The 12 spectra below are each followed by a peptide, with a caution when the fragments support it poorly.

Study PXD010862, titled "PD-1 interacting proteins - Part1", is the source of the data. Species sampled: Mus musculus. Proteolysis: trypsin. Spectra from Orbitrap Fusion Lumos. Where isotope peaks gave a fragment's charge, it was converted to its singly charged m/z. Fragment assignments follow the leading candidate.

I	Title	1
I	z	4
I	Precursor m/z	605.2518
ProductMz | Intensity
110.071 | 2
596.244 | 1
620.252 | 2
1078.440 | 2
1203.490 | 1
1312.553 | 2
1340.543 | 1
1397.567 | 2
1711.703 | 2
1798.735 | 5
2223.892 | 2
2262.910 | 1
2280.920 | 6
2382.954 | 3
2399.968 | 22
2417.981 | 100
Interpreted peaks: 1078.440 (y10), 1711.703 (y16), 1798.735 (y17), 2223.892 (y22), 2280.920 (y23), 620.252 (b7), 1203.490 (b13), 1340.543 (b14), 1397.567 (b15), 2262.910 (y23-18), 1312.553 (a14), 2417.981 (parent), 110.071 (immonium H)
Putative peptide: HGSGSGHSSSHGQHGSGSS(fo)YSYSR - 10%; else HGSGSGHSSSHGQHGSGSSYS(fo)YSR - 10%; else HGSGSGHSSSHGQHGSGSSYSYS(fo)R - 10%; else HGSGSGHSSSHGQHGSGS(fo)SYSYSR - 5%

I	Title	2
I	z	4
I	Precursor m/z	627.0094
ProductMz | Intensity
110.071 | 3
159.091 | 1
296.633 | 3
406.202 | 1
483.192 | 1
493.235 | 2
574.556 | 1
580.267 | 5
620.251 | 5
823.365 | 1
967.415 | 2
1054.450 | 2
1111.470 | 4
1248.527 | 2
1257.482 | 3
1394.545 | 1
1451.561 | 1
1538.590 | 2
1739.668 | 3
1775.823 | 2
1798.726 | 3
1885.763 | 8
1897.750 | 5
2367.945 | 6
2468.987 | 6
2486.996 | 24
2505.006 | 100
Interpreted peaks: 406.202 (y4), 493.235 (y5), 580.267 (y6), 823.365 (y8), 967.415 (y10), 1054.450 (y11), 1111.470 (y12), 1248.527 (y13), 1798.726 (y18), 1885.763 (y19), 2367.945 (y25), 483.192 (b6), 620.251 (b7), 1257.482 (b13), 1394.545 (b14), 1451.561 (b15), 1538.590 (b16), 1739.668 (b19), 2505.006 (parent), 110.071 (immonium H), 159.091 (immonium W)
Putative peptide: HGSGSGHSSS(fo)YGQHGSGSGWSSSSGR - 35%; else HGSGSGHSS(fo)SYGQHGSGSGWSSSSGR - 35%; else HGSGSGHS(fo)SSYGQHGSGSGWSSSSGR - 10%

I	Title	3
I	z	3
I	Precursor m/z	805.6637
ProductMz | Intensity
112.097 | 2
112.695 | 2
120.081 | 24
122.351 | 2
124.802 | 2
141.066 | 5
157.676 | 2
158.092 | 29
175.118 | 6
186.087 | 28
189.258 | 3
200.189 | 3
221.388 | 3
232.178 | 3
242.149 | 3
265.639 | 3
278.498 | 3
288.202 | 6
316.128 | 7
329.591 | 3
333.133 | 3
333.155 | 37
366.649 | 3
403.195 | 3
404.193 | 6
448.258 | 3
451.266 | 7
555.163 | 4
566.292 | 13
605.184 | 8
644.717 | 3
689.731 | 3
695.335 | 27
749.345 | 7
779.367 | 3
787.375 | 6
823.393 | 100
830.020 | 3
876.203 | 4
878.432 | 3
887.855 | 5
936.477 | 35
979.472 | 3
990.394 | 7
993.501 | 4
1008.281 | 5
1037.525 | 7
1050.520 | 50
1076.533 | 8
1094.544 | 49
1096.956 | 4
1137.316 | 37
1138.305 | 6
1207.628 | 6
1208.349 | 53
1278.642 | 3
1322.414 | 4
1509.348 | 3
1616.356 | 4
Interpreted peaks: 175.118 (y1), 288.202 (y2), 451.266 (y3), 566.292 (y4), 695.335 (y5), 823.393 (y6), 936.477 (y7), 1037.525 (y8), 1094.544 (y9), 1207.628 (y10), 186.087 (b2), 333.155 (b3), 404.193 (b4), 1137.316 (b9), 1208.349 (b10), 403.195 (y6-18^2+), 1076.533 (y9-18), 316.128 (b3-17), 158.092 (a2), 242.149 (int. IQ), 120.081 (immonium F)
Putative peptide: NAFAC(cam)FDEEAIGTIQEDYLR with an iron(III) ion in place of three protons (+52.911 Da) (unlocalised) - 90%

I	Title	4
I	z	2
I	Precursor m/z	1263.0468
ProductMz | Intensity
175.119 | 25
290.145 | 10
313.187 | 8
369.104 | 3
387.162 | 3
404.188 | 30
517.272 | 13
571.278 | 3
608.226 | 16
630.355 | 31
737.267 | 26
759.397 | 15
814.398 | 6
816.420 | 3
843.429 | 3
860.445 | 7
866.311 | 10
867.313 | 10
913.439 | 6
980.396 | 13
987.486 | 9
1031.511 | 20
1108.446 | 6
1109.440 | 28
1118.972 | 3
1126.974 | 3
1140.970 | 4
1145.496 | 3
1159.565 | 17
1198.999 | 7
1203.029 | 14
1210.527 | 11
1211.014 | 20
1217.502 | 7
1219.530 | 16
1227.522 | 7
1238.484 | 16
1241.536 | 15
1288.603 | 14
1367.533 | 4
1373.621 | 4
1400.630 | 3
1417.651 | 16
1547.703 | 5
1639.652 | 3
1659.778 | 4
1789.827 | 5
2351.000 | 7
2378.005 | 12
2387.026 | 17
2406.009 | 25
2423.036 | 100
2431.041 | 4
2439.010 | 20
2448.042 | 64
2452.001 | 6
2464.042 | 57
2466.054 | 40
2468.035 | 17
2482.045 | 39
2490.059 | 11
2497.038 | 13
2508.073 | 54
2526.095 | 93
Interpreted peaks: 175.119 (y1), 290.145 (y2), 404.188 (y3), 517.272 (y4), 630.355 (y5), 759.397 (y6), 860.445 (y7), 1031.511 (y9), 1159.565 (y10), 1288.603 (y11), 1417.651 (y12), 1659.778 (y14), 313.187 (b3), 608.226 (b5), 737.267 (b6), 866.311 (b7), 387.162 (y3-17), 571.278 (y10-18^2+), 1400.630 (y12-17), 867.313 (b7 isotope)
Putative peptide: IAQLEEELEEEQGNTELINDR plus an iron(III) ion in place of three protons (+52.911 Da), site not determined - 90%

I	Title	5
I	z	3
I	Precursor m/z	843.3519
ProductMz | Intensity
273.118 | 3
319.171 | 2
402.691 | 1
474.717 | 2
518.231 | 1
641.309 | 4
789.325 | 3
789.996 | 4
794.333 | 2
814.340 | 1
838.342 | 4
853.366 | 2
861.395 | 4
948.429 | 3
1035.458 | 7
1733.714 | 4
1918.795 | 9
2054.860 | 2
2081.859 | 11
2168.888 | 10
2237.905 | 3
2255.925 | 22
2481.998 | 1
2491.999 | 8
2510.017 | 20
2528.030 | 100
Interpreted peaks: 319.171 (y3), 641.309 (y6), 402.691 (y7^2+), 861.395 (y8), 948.429 (y9), 474.717 (y9^2+), 1035.458 (y10), 518.231 (y10^2+), 1733.714 (y17), 1918.795 (y19), 2081.859 (y20), 2168.888 (y21), 2255.925 (y22), 814.340 (y24^3+), 273.118 (b3), 2237.905 (y22-18), 2528.030 (parent)
Putative peptide: SGQSSYGQHS(fo)SGSSQSSGYGQHGSR - 10%; else SGQSSYGQHSS(fo)GSSQSSGYGQHGSR - 10%; else SGQSSYGQHSSGS(fo)SQSSGYGQHGSR - 10%; else SGQSSYGQHSSGSS(fo)QSSGYGQHGSR - 10%

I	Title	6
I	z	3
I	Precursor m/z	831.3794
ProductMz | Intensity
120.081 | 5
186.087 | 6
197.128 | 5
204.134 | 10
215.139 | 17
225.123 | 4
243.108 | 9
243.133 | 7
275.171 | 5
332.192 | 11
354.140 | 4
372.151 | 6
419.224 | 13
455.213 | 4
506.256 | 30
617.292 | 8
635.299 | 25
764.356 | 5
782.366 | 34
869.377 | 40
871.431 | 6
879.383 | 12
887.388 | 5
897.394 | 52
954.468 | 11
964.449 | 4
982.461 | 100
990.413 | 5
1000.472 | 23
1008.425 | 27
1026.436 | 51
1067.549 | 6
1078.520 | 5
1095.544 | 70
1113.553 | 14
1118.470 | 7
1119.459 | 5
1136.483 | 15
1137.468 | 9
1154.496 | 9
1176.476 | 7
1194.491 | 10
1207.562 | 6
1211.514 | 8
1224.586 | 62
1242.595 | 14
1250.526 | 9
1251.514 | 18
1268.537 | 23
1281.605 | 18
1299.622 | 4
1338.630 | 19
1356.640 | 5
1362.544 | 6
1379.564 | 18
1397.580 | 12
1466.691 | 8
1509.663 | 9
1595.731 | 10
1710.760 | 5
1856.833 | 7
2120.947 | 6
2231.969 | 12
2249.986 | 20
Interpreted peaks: 204.134 (y2), 275.171 (y3), 332.192 (y4), 419.224 (y5), 506.256 (y6), 635.299 (y7), 782.366 (y8), 897.394 (y9), 1026.436 (y10), 1154.496 (y11), 1211.514 (y12), 1268.537 (y13), 1379.564 (y14), 1856.833 (y18), 2120.947 (y20), 2249.986 (y21), 243.133 (b2), 887.388 (b7), 1000.472 (b8), 1113.553 (b9), 1224.586 (b10), 1281.605 (b11), 1338.630 (b12), 1466.691 (b13), 1595.731 (b14), 1710.760 (b15), 617.292 (y7-18), 764.356 (y8-18), 879.383 (y9-18), 1008.425 (y10-18), 1136.483 (y11-18), 1137.468 (y11-17), 1194.491 (y12-17), 1250.526 (y13-18), 1251.514 (y13-17), 1362.544 (y14-17), 2231.969 (y21-18), 225.123 (b2-18), 455.213 (b4-18), 869.377 (b7-18), 982.461 (b8-18), 1095.544 (b9-18), 1207.562 (b10-17), 215.139 (a2), 186.087 (int. GQ), 243.108 (int. GGQ), 354.140 (int. E(-h2o)GGQ), 372.151 (int. GGQE), 120.081 (immonium F)
Putative peptide: EIETYHNLLE(-h2o)GGQEDFESSGAGK - 65%; else EIETYHNLLEGGQE(-h2o)DFESSGAGK - 20%

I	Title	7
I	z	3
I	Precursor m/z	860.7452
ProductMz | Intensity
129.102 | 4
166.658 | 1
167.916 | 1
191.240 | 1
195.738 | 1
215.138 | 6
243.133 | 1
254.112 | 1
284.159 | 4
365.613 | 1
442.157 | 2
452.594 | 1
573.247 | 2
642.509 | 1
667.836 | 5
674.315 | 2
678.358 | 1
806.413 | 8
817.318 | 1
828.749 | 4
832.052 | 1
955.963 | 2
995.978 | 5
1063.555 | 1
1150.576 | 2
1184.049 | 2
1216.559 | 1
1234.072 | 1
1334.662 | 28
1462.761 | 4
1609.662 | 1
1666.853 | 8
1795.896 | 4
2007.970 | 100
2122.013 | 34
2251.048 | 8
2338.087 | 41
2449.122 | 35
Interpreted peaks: 678.358 (y5), 806.413 (y6), 1063.555 (y9), 1150.576 (y10), 1334.662 (y12), 667.836 (y12^2+), 1462.761 (y13), 1666.853 (y15), 1795.896 (y16), 955.963 (y17^2+), 2007.970 (y18), 2122.013 (y19), 2251.048 (y20), 2338.087 (y21), 1234.072 (y22^2+), 243.133 (b2), 573.247 (b5), 995.978 (y18-17^2+), 2449.122 (y22-18), 215.138 (a2), 674.315 (int. PDEGFK)
Putative peptide: IT(fo)SENPDEGFKPSSGTVQELNFR - 40%; else ITS(fo)ENPDEGFKPSSGTVQELNFR - 35%

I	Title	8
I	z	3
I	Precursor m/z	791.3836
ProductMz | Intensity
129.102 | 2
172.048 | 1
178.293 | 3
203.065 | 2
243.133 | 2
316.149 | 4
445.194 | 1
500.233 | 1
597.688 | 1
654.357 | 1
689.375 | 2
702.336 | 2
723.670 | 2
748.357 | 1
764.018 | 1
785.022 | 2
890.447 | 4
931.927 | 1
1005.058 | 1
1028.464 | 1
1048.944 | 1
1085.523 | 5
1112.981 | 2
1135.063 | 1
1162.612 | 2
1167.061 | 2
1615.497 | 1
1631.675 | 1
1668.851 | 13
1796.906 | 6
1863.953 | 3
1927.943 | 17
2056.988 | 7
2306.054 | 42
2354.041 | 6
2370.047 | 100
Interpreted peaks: 1162.612 (y9), 1668.851 (y13), 1796.906 (y14), 1927.943 (y15), 2056.988 (y16), 203.065 (b2), 316.149 (b3), 445.194 (b4), 129.102 (y1-18), 890.447 (y14-17^2+), 1863.953 (y15-64), 500.233 (int. LQEE)
Putative peptide: SDLEMQYETLQEELM(ox)ALK(cam)K - 20%; else SDLEMQYETLQE(cam)ELM(ox)ALKK - 10%; else SDLEMQYETLQEE(cam)LM(ox)ALKK - 10%

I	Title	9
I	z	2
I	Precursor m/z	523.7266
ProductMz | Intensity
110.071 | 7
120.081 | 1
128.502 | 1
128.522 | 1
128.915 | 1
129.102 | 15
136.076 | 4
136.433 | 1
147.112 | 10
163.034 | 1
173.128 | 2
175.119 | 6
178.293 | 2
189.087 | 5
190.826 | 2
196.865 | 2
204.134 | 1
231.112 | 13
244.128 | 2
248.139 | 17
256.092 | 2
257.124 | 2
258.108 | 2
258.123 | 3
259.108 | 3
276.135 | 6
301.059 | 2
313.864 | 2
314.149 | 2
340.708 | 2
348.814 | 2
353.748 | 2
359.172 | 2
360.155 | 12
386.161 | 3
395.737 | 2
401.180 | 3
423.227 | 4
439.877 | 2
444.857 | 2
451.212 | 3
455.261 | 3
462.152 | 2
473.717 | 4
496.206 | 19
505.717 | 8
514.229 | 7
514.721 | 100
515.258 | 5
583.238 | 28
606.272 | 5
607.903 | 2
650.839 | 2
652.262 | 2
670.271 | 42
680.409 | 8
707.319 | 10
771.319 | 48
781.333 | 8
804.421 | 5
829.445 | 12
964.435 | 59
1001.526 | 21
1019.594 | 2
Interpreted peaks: 147.112 (y1), 496.206 (y4), 583.238 (y5), 670.271 (y6), 771.319 (y7), 386.161 (y7^2+), 276.135 (b2), 129.102 (y1-18), 606.272 (y6-64), 652.262 (y6-18), 707.319 (y7-64), 258.123 (b2-18), 259.108 (b2-17), 359.172 (b3-18), 360.155 (b3-17), 248.139 (a2), 514.721 (parent-18^2+), 189.087 (int. TS), 120.081 (immonium F)
Putative peptide: QFTSSS(fo)SM(ox)K - 45%; else QFTSSSS(fo)M(ox)K - 45%

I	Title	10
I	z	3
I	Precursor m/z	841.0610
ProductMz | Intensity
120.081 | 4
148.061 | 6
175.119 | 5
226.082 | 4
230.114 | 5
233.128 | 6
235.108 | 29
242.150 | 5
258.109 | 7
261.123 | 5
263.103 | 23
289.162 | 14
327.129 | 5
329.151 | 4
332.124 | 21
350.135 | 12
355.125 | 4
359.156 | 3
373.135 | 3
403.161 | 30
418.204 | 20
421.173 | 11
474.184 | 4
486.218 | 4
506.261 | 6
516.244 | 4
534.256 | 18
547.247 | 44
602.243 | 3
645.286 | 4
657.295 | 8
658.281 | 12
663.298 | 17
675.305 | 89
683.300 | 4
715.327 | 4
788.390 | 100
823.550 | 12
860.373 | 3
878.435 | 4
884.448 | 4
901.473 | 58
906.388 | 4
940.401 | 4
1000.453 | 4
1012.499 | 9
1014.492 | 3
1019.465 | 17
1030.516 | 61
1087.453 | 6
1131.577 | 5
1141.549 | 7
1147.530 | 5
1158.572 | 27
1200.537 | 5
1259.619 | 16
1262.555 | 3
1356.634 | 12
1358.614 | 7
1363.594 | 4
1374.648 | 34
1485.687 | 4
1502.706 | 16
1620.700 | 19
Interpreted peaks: 175.119 (y1), 289.162 (y2), 418.204 (y3), 547.247 (y4), 675.305 (y5), 788.390 (y6), 901.473 (y7), 1030.516 (y8), 1158.572 (y9), 1259.619 (y10), 1374.648 (y11), 1502.706 (y12), 263.103 (b2), 350.135 (b3), 421.173 (b4), 534.256 (b5), 663.298 (b6), 906.388 (b8), 1019.465 (b9), 1147.530 (b10), 1262.555 (b11), 1363.594 (b12), 1620.700 (b14), 657.295 (y5-18), 658.281 (y5-17), 329.151 (y5-18^2+), 884.448 (y7-17), 1012.499 (y8-18), 1141.549 (y9-17), 1356.634 (y11-18), 1485.687 (y12-17), 332.124 (b3-18), 403.161 (b4-18), 516.244 (b5-18), 645.286 (b6-18), 235.108 (a2), 506.261 (a5), 230.114 (int. TQ), 242.150 (int. QL), 258.109 (int. QE), 355.125 (int. ES(fo)Q-18), 359.156 (int. TQE), 373.135 (int. ES(fo)Q), 474.184 (int. DTQE), 486.218 (int. LES(fo)Q), 120.081 (immonium F)
Putative peptide: DFSALES(fo)QLQDTQELLQEENR - 85%
Share of listed intensity explained: 90%

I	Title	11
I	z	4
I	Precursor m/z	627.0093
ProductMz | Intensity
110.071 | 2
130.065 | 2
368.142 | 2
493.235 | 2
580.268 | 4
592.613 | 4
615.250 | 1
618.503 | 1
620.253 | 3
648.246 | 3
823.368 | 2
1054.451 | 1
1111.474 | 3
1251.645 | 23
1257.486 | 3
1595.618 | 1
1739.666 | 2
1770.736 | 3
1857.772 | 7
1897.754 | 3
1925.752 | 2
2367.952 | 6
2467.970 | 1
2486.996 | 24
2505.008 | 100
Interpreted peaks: 493.235 (y5), 580.268 (y6), 823.368 (y8), 1054.451 (y11), 1111.474 (y12), 1770.736 (y18), 1857.772 (y19), 2367.952 (y25), 648.246 (b7), 368.142 (b8^2+), 1257.486 (b13), 1595.618 (b17), 1739.666 (b19), 1925.752 (b20), 620.253 (a7), 1897.754 (a20), 2505.008 (parent), 110.071 (immonium H)
Putative peptide: HGS(fo)GSGHSSSYGQHGSGSGWSSSSGR - 10%; else HGSGS(fo)GHSSSYGQHGSGSGWSSSSGR - 10%; else (fo)-HGSGSGHSSSYGQHGSGSGWSSSSGR - 10%

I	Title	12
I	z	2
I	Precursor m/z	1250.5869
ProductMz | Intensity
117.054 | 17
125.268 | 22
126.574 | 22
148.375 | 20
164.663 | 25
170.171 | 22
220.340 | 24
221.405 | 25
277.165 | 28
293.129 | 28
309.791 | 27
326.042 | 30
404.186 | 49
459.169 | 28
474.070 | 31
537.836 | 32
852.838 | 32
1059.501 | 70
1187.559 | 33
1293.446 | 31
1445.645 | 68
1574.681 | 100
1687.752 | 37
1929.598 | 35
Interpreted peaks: 404.186 (y3), 1059.501 (y9), 1187.559 (y10), 1445.645 (y12), 1574.681 (y13), 1687.752 (y14)
Putative peptide: IAQLEEELEEEQGNT(fo)ELINDR - 35%